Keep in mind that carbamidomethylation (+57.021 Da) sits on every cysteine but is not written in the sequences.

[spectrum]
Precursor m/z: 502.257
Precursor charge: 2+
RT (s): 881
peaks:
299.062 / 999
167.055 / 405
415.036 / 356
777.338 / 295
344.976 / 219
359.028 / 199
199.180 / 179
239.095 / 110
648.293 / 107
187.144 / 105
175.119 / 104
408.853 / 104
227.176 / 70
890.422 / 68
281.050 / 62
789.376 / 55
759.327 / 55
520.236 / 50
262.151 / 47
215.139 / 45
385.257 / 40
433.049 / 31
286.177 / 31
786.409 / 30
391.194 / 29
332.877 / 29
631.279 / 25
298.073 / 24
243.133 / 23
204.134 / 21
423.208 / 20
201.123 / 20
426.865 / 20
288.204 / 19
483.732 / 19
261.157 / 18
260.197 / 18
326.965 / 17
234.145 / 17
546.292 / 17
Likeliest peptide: LLEQEESR, near certain
PTMs: none; Elemental formula: C41H70N12O17; Calculated mass: 1002.4982 Da; Explained intensity: 24%; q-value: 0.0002; Observed mass: 1002.499 Da
Fragment assignments: 777.34 = y6, 199.18 = a2, 648.29 = y5, 175.12 = y1, 227.18 = b2, 890.42 = y7, 759.33 = y6-18, 520.24 = y4, 262.15 = y2, 391.19 = y3

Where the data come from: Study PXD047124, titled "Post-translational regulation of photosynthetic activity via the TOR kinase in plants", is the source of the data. The sample was sourced from Nicotiana benthamiana. Agroinfiltrated leaves; biotin-labelled proteins enriched on streptavidin beads, or GFP-fusions immunoprecipitated with anti-GFP nanobody beads; on-bead or S-trap trypsin digestion; C18 nanoLC, Q Exactive Plus positive mode, top-10 DDA. Sample conditions: material: leaf; treatment: biotin labelling; time: 30 min; extract: streptavidin enrichment of biotinylated proteins. The protease here was trypsin. Ions fragmented via HCD.